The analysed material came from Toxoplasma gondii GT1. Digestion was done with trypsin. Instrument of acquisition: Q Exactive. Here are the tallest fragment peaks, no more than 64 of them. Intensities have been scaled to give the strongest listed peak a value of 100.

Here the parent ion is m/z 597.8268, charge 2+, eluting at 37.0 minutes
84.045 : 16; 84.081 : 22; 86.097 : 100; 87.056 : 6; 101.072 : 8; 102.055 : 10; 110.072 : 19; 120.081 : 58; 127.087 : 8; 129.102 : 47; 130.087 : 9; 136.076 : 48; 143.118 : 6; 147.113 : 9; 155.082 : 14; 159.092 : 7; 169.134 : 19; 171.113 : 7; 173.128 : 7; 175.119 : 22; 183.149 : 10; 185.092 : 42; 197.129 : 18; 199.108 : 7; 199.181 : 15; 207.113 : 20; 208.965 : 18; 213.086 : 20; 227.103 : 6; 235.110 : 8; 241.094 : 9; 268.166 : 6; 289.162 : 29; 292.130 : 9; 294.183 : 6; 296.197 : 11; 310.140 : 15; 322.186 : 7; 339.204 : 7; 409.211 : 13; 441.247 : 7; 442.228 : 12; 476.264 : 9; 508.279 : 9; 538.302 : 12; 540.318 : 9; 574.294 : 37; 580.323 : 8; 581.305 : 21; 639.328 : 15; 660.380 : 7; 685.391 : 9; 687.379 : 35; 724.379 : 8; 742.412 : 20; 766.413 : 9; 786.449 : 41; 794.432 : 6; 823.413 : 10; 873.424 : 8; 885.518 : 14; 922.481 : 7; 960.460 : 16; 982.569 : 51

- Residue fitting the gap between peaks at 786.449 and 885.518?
  The spacing comes out at 99.069. That corresponds to valine (V), residue mass 99.068.

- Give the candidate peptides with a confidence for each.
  {"DPPVVLGIDNR": "99%"}

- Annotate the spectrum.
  {"y1+ +R": 175.119, "y2+ +N": 289.162, "y5+ +GID": 574.294, "y6+ +L": 687.379, "y7+ +V": 786.449, "y8+ +V": 885.518, "y9+ +P": 982.569, "y10++ +P": 540.318, "b2+ +DP": 213.086, "b3+ +P": 310.140, "b4+ +V": 409.211, "b5+ +V": 508.279, "b3-H2O+": 292.130, "b7-H2O+": 660.380, "a2+": 185.092, "internal LG-CO": 143.118, "internal PV-CO": 169.134, "internal LG": 171.113, "internal PV": 197.129, "internal PPV": 294.183, "internal PVV": 296.197, "immonium L/I": 86.097, "immonium N": 87.056}

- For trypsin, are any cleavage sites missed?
  No missed sites.

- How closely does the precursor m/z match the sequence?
  Calculation gives m/z 597.8275, hence an error of -1.2 ppm.

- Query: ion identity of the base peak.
  Peak m/z 86.097 -> immonium L/I: the immonium ion of leucine or isoleucine.

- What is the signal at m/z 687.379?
  m/z: 687.379 | Ion: y6+ | Description: the last 6 residues (LGIDNR), charge 1+